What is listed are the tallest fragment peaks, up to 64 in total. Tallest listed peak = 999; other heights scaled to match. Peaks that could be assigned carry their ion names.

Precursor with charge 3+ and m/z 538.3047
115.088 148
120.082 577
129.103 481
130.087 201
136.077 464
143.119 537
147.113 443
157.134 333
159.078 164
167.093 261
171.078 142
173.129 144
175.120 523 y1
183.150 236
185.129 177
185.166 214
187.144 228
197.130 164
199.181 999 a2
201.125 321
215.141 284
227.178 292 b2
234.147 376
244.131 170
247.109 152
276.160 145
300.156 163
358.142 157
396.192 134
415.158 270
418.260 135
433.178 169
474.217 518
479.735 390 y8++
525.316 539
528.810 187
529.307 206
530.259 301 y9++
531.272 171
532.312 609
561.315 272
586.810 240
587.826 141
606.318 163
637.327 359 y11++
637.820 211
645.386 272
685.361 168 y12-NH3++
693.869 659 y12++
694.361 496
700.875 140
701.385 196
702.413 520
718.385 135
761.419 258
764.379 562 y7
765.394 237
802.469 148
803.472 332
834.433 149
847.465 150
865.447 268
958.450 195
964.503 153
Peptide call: LILTLTH(+57.02)GTAVC(+57.02)TR, about even
Precursor neutral mass: 1611.892 Da

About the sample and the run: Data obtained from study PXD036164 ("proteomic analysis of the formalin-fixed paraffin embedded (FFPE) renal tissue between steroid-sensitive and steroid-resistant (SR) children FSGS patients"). Organism(s): Homo sapiens. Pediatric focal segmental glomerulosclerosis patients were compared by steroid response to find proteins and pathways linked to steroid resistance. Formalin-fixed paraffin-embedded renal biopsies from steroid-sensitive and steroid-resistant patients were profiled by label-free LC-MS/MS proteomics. Experimental condition: material: kidney biopsy, formalin-fixed paraffin-embedded; clinical group: focal segmental glomerulosclerosis (children). Peptides were generated by digestion with trypsin. MS2 spectra: HCD, acquired on Q Exactive HF.